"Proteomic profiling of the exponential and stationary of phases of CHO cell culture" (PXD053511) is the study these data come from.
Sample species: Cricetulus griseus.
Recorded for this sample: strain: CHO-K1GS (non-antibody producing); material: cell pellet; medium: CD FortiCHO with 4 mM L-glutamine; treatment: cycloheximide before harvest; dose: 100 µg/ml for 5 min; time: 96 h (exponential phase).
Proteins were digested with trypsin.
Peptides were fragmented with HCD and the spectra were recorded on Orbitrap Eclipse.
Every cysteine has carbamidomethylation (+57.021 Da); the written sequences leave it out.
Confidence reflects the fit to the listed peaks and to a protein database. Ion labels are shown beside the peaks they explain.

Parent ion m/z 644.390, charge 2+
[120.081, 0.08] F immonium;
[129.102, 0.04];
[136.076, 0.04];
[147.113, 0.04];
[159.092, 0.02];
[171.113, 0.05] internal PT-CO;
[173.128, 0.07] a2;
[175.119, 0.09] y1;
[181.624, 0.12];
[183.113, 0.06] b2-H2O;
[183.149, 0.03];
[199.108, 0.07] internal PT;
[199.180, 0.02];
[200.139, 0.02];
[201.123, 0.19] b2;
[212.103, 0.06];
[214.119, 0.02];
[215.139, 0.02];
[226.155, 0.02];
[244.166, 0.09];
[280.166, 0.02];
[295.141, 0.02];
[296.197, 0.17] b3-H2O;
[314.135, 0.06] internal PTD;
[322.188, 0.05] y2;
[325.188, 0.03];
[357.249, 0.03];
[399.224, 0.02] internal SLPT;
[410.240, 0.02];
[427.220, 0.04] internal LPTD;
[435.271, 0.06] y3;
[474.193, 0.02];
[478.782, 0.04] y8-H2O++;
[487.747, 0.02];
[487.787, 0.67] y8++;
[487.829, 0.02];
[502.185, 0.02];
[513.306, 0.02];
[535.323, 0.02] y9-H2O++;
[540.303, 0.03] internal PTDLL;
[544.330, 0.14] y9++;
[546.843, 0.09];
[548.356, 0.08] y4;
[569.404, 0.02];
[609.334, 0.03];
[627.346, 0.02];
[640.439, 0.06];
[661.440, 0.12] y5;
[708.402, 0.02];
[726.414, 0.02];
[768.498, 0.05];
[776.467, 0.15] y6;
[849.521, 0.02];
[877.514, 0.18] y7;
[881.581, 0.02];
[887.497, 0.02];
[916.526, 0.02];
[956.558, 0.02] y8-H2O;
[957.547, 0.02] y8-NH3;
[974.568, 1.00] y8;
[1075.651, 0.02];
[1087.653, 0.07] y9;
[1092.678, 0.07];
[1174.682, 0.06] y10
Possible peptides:
* LSLPTDLLIFR [confident, 99%]
Mods: none; Formula: C61H102N14O16; Calculated monoisotopic mass: 1286.7598 Da; Share of listed intensity explained: 74%; Cleavages seen: 10 of 10; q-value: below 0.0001; Protein: Mannose-6-phosphate isomerase (Mpi, G3I837); Species: Cricetulus griseus; Observed mass: 1286.765 Da
Probably co-isolated: VTIAQGGVLPNIQAVLLPK, charge 3, m/z 644.40; its peaks: 147.113 is y1, 244.166 is y2, 357.249 is y3, 513.306 is b5, 569.404 is y5, 627.346 is b7, 640.439 is y6, 726.414 is b8, 768.498 is y7, 881.581 is y8, 1092.678 is y10